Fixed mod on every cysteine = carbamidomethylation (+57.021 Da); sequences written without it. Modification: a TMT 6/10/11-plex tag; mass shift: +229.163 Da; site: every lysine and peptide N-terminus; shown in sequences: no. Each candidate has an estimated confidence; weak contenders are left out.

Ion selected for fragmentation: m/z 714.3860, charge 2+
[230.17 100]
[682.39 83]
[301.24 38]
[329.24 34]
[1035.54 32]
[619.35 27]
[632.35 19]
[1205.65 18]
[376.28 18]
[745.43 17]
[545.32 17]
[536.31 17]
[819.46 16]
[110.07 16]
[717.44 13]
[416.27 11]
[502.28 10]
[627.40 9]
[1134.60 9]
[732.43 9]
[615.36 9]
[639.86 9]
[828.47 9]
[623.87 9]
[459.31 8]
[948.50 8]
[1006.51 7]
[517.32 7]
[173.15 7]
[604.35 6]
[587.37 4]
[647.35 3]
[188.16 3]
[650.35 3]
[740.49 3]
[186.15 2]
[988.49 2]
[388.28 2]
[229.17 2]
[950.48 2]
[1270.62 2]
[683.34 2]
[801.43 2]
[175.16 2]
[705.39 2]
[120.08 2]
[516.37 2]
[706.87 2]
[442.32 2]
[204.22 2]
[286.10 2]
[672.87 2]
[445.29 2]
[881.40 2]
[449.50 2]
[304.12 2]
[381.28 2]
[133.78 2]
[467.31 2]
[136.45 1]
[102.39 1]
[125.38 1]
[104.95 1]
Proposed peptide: VSESLM[Oxidation]CK 0.99
Modified residues: oxidation on M6
Molecular formula: C54[13C]8H108N12[15N]2O19S2
Calculated mass: 1426.7566 Da
Mass error: +0.6 ppm
Matched intensity: 75%
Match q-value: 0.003
Source protein: Tyrosine-protein kinase Lyn (LYN, P07948)
Protein's organism: Homo sapiens
Neutral mass: 1426.757 Da
Residues whose order the peaks leave open: none
Assignments: 230.17: cleaved tag, 286.10: internal SES-H2O, 301.24: a1, 304.12: internal SES, 329.24: b1, 376.28: y1, 388.28: a2, 416.27: b2, 517.32: a3, 536.31: y2, 545.32: b3, 604.35: a4, 619.35: y3-CH4SO, 632.35: b4, 682.39: p-CH4SO++, 683.34: y3, 705.39: p-H2O++, 717.44: a5, 732.43: y4-CH4SO, 745.43: b5, 819.46: y5-CH4SO, 828.47: b6-CH4SO, 948.50: y6-CH4SO, 988.49: b7-CH4SO, 1035.54: y7-CH4SO

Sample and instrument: The sample was obtained from Homo sapiens. Cleaved with trypsin.